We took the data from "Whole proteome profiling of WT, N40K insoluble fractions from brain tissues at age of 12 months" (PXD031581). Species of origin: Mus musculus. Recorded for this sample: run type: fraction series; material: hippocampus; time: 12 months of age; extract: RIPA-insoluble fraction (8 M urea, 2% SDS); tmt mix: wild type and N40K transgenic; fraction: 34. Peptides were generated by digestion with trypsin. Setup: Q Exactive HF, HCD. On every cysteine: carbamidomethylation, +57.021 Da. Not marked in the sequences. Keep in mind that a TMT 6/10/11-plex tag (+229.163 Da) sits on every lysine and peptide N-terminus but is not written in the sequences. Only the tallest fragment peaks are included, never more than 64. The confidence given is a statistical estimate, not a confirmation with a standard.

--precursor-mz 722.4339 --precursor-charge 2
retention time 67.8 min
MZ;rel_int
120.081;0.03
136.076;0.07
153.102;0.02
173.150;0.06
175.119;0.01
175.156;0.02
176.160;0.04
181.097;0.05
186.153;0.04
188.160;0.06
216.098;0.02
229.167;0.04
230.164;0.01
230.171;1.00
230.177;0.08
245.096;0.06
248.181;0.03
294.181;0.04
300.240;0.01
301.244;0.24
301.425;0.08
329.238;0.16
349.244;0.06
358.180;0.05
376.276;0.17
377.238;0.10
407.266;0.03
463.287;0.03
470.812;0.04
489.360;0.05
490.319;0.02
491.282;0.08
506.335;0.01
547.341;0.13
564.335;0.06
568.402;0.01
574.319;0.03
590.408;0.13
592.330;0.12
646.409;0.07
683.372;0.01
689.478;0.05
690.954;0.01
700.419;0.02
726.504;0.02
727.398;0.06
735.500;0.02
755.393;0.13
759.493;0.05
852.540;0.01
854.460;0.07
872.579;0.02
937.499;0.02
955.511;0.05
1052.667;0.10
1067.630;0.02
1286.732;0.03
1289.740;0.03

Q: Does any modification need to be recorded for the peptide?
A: Nope.

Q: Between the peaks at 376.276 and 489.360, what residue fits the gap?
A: The difference is 113.084, which corresponds to leucine or isoleucine (L/I), residue mass 113.084.

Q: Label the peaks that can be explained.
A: 376.276 = y1, 489.360 = y2, 590.408 = y3, 689.478 = y4, 852.540 = y5, 1067.630 = y7, 377.238 = b1, 491.282 = b2, 592.330 = b3, 755.393 = b4, 854.460 = b5, 955.511 = b6, 574.319 = b3-H2O, 937.499 = b6-H2O, 349.244 = a1, 463.287 = a2, 564.335 = a3, 727.398 = a4, 120.081 = immonium F, 136.076 = immonium Y, 230.171 = whole tag

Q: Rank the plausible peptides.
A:
1. FNTYVTLK [0.99]

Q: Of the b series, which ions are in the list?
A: b1, b2, b3, b4, b5 and b6.